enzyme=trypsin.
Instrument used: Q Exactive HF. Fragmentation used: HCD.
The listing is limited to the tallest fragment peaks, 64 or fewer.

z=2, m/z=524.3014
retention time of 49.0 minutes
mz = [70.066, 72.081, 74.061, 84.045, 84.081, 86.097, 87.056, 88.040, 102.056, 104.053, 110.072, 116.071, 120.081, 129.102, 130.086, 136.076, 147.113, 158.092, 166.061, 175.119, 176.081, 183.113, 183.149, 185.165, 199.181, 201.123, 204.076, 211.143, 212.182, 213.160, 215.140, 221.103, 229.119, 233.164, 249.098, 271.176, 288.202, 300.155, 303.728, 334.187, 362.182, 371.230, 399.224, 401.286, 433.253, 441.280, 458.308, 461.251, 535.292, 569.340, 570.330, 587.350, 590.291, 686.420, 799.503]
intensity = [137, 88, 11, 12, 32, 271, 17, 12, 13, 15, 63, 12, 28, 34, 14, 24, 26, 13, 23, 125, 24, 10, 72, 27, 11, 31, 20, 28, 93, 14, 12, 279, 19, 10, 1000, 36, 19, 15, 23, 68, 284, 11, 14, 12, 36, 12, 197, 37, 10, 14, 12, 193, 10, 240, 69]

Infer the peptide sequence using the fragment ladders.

Charge 2+ and m/z 524.3014 put the neutral mass of the precursor at 1046.588 Da.

The y ladder begins at 19.018 (water plus a proton) and is read from the C-terminus:
y1 175.119: +156.101 = R
y2 288.202: +113.083 = L/I
y3 401.286: +113.084 = L/I
y4 458.308: +57.022 = G
y5 587.350: +129.042 = E
y6 686.420: +99.070 = V
y7 799.503: +113.083 = L/I
Subtract the last y ion from the whole peptide (MH+): 248.09 = a gap consistent with M(+15.99) + T

b series, read from the N-terminus, starting from a proton (1.007):
b2 249.098: +248.091 = a gap consistent with M(+15.99) + T
b3 362.182: +113.084 = L/I
b4 461.251: +99.069 = V
b5 590.291: +129.040 = E

What the steps support is <248.091>LVEGLLR; they leave the rest open. Mass does not tell L from I, so L stands for either.

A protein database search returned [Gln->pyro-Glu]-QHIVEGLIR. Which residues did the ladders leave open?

- [Gln->pyro-Glu]-QH: calculated 248.091, observed 248.091
Peptide mass: 1046.587 Da (calculated).

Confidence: 0.99
Fragment annotation: y1+ at 175.119, y2+ at 288.202, y3+ at 401.286, y4+ at 458.308, y5+ at 587.350, y6+ at 686.420, y7+ at 799.503, b2+ at 249.098, b3+ at 362.182, b4+ at 461.251, b5+ at 590.291, y1-NH3+ at 158.092, y2-NH3+ at 271.176, y4-NH3+ at 441.280, y5-H2O+ at 569.340, a1+ at 84.045, a2+ at 221.103, a3+ at 334.187, a4+ at 433.253, IV-CO internal at 185.165, VE-CO internal at 201.123, IV internal at 213.160, VE internal at 229.119, EGL internal at 300.155, IVEG internal at 399.224, Imm-V at 72.081, Imm-L/I at 86.097, Imm-E at 102.056, Imm-H at 110.072